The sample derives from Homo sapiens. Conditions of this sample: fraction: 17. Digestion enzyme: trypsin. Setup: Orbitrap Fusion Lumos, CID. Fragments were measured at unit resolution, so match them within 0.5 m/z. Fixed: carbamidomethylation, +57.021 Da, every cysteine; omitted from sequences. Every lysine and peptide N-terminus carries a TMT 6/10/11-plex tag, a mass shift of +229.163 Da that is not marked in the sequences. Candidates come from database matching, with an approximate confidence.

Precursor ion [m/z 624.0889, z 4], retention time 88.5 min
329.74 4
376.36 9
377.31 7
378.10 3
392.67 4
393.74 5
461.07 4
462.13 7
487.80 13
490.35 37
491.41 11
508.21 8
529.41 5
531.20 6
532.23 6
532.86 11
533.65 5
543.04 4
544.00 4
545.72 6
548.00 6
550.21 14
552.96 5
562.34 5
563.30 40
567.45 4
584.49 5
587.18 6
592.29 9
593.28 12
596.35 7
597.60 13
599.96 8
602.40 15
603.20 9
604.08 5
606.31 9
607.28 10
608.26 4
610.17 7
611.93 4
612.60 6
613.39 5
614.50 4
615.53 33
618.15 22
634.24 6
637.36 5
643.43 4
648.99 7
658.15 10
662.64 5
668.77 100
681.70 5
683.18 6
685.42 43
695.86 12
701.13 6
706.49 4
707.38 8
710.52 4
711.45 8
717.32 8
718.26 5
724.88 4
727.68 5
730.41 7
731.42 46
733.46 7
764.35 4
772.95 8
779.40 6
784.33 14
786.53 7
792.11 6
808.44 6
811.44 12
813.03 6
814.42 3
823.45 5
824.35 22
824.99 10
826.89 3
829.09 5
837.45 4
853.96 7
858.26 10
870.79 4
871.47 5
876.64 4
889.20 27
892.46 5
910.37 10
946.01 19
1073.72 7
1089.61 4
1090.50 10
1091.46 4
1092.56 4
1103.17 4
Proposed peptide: KSIDEMNNAWENLNK
Probability correct: 0.95
Modifications: only the fixed ones; Elemental formula: C100[13C]12H180N25[15N]3O33S; Precursor mass error: -1.5 ppm; Bonds covered: 8 of 14
Ions assigned:
376.36 y(1)+
490.35 y(2)+
717.32 y(4)+
910.37 y(13)++
695.86 b(8)++
731.42 b(9)++
824.35 b(10)++
889.20 b(11)++
946.01 b(12)++
491.41 y(2)+ isotope
718.26 y(4)+ isotope